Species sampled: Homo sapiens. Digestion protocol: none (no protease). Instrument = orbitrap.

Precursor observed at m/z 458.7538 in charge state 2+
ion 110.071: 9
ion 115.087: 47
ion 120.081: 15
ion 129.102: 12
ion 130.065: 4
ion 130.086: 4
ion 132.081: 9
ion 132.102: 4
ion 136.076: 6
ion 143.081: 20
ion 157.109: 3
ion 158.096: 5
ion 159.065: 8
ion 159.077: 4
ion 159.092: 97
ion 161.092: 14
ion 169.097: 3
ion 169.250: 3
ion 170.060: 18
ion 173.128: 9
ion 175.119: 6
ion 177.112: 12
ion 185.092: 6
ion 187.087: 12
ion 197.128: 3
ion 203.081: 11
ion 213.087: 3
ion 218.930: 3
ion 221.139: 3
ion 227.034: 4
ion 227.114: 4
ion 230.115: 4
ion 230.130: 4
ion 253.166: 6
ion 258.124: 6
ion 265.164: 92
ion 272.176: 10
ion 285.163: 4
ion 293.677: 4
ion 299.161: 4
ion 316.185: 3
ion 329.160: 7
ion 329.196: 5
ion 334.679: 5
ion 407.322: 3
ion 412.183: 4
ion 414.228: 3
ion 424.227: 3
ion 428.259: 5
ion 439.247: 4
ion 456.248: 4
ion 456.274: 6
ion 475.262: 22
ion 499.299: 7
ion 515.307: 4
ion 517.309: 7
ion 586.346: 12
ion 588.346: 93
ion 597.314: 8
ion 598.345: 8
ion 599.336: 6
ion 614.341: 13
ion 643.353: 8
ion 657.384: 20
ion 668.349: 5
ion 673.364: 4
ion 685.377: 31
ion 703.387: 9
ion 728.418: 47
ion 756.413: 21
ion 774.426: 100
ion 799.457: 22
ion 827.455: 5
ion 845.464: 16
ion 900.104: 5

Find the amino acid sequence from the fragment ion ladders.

The neutral mass is 915.493 Da for the 2+ precursor at m/z 458.7538.

y-ion series, C-terminus onward, starting at 19.018 (water plus a proton):
y2 161.092: +142.074 = a gap consistent with A + A
y? 475.262: +314.170 = possibly K + W (order not shown)
y? 588.346: +113.084 = L/I
y? 774.426: +186.080 = W
y? 845.464: +71.038 = A
MH+ - last y ion: 71.04 = A

Here is the b series, read from the N-terminus and starting from a proton (1.007):
b2 143.081: +142.074 = a gap consistent with A + A
b3 329.160: +186.079 = W
b5 598.345: +269.185 = possibly L/I + R (order not shown)
b6 685.377: +87.032 = S
b7 756.413: +71.036 = A
b8 827.455: +71.042 = A
Interval from the last b ion to the full peptide (MH+ less H2O): 71.03 = A

Between the cleavages of b 598.345 and y 475.262, by the precursor mass: 156.10 = R

For the matched peptide, AAWLRSAAA, the calculated mass is 915.493 Da. The steps do not tell L from I, so the letters chosen there are not shown by the ladders.

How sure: confident, 99%
Ions assigned: y2 161.092, y5 475.262, y6 588.346, y7 774.426, y8 845.464, b2 143.081, b3 329.160, b5 598.345, b6 685.377, b7 756.413, b8 827.455, b8 2+ 414.228, b6-NH3 668.349, b6-NH3 2+ 334.679, a2 115.087, a6 657.384, a7 728.418, a8 799.457, internal-SA 159.077, internal-SAA 230.115, internal-AW-CO 230.130, internal-AW 258.124, internal-LRSA 428.259, internal-WLR 456.274, imm. W 159.092